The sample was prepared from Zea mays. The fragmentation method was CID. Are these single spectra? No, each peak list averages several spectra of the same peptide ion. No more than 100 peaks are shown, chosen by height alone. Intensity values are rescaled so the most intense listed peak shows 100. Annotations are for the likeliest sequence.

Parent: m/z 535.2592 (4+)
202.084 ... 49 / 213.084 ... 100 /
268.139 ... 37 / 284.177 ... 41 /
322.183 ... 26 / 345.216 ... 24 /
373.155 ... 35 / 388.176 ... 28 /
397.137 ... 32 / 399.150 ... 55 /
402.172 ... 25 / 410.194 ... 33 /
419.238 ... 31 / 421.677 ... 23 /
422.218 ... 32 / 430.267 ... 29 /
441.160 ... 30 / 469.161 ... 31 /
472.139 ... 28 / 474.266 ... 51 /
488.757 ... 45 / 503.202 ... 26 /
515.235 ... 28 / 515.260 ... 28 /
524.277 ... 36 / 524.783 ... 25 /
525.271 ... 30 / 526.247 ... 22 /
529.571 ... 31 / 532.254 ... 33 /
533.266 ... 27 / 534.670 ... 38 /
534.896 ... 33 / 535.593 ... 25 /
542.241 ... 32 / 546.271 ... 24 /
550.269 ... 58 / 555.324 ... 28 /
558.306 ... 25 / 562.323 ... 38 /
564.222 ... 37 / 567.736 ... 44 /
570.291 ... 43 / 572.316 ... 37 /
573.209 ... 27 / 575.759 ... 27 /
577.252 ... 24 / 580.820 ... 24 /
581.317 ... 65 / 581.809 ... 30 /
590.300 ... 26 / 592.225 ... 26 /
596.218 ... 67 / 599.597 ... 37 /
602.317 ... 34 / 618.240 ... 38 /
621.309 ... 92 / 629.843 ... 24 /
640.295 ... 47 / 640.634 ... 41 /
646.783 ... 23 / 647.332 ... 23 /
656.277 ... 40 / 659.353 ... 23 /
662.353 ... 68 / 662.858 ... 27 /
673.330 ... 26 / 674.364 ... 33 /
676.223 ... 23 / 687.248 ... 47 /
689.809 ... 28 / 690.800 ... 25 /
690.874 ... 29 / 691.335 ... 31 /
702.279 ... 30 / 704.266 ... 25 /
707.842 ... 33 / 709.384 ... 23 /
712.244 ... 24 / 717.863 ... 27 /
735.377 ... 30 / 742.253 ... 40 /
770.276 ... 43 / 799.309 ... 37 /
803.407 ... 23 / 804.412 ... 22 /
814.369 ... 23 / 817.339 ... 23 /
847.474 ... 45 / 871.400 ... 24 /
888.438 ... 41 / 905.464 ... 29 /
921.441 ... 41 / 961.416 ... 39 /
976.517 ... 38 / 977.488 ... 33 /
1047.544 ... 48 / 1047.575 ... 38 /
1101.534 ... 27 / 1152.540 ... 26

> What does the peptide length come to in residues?
19 residues long.

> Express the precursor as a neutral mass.
Result 2137.008 Da; calc: (m/z − 1.00728) × 4.

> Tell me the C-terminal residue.
That is lysine (K).

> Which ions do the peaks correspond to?
284.177 is y2+, 550.269 is y4+, 621.309 is y5+, 847.474 is y7+, 976.517 is y8+, 488.757 is y8++, 1047.544 is y9+, 524.277 is y9++, 580.820 is y10++, 662.353 is y11++, 202.084 is b2+, 687.248 is b7+, 532.254 is y4-H2O+, 515.260 is y9-H2O++, 572.316 is y10-NH3++, 717.863 is y12-NH3++, 397.137 is b4-NH3+, 399.150 is internal-PDAD, 524.783 is y9++ isotope, 662.858 is y11++ isotope

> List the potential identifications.
SNPDADSQYLAELLAEHHK [secure]

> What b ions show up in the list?
b2 and b7.

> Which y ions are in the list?
y2, y4, y5, y7, y8, y9, y10 and y11.